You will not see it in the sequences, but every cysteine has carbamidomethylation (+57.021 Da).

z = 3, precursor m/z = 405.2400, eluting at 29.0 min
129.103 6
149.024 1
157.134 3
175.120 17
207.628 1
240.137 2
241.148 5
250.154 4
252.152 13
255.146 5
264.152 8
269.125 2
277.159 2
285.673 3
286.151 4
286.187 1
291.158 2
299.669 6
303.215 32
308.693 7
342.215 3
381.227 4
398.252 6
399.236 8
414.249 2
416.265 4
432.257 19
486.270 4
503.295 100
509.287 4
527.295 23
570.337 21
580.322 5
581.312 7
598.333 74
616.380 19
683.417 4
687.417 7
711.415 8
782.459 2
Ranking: {"ERLQAIAEKR": "secure, 99%"}
Modifications: none
Calculated mass: 1212.6939 Da
Cleavages seen: 8 of 9
Measured neutral mass: 1212.698 Da
Residues the ladder does not order: E1-R2
Ions assigned:
175.120,y1
207.628,y3-H2O 2+
252.152,y4 2+
255.146,b4-H2O 2+
264.152,b4 2+
269.125,b2-NH3
286.151,b2
286.187,y2-NH3
291.158,b5-NH3 2+
299.669,b5 2+
303.215,y2
308.693,y5 2+
381.227,b3-H2O
398.252,int(RLQ)
399.236,b3
414.249,y3-H2O
432.257,y3
486.270,y4-NH3
503.295,y4
509.287,b4-H2O
527.295,b4
570.337,a5
580.322,b5-H2O
598.333,b5
616.380,y5
683.417,a6
687.417,y6
711.415,b6
782.459,b7

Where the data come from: Sample origin: Homo sapiens. Proteolysis was carried out with trypsin. Ion dissociation was performed by HCD.